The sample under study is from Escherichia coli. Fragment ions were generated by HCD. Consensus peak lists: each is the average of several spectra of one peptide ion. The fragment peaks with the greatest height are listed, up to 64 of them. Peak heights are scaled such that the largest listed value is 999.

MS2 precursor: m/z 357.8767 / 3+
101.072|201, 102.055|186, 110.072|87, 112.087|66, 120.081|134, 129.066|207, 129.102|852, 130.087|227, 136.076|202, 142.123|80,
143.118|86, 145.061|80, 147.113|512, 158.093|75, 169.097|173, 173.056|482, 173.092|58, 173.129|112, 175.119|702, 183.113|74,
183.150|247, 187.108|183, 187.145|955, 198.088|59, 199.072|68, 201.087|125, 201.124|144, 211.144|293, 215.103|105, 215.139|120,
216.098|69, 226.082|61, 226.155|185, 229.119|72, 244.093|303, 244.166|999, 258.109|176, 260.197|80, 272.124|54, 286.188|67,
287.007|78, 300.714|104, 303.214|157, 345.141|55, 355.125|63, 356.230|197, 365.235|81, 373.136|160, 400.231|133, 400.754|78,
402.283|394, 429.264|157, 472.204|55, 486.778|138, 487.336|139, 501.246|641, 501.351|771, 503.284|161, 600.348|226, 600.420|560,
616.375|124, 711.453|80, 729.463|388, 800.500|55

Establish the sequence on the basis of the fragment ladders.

Given a precursor m/z of 357.8767 and a charge of 3+, the neutral mass equals 1070.608 Da.

In the y series, reading runs from the C-terminus and begins at water plus a proton (19.018):
y1 175.119: +156.101 = R
y2 303.214: +128.095 = K
y3 402.283: +99.069 = V
y4 501.351: +99.068 = V
y5 600.420: +99.069 = V
y6 729.463: +129.043 = E
y7 800.500: +71.037 = A
What is left from the last y ion to MH+: 271.12 = a gap, perhaps D + R

b ladder (N-terminus first), start = proton (1.007):
b2 215.103: +214.096 = a gap, perhaps D + V
b3 272.124: +57.021 = G
b5 472.204: +200.080 = a gap, perhaps A + E, or C + P

Partial sequence: <214.096>GAEVVVKR.

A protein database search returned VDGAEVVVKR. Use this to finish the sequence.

VD accounts for the 214.096 gap (calc. 214.095).
Peptide mass: 1070.608 Da (calculated).

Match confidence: 99%
Peak annotations: 501.351 (y4), 175.119 (y1), 600.420 (y5), 402.283 (y3), 729.463 (y6), 244.093 (internal DGA), 356.230 (y6-H2O²⁺), 102.055 (imm. E), 187.108 (a2), 258.109 (internal GAE), 373.136 (internal DGAE), 429.264 (y8²⁺), 303.214 (y2), 486.778 (y9²⁺), 215.103 (b2), 300.714 (y5²⁺), 365.235 (y6²⁺), 711.453 (y6-H2O), 400.754 (y7²⁺), 158.093 (y1-NH3), 286.188 (y2-NH3), 112.087 (imm. R-NH3), 800.500 (y7), 472.204 (b5), 272.124 (b3)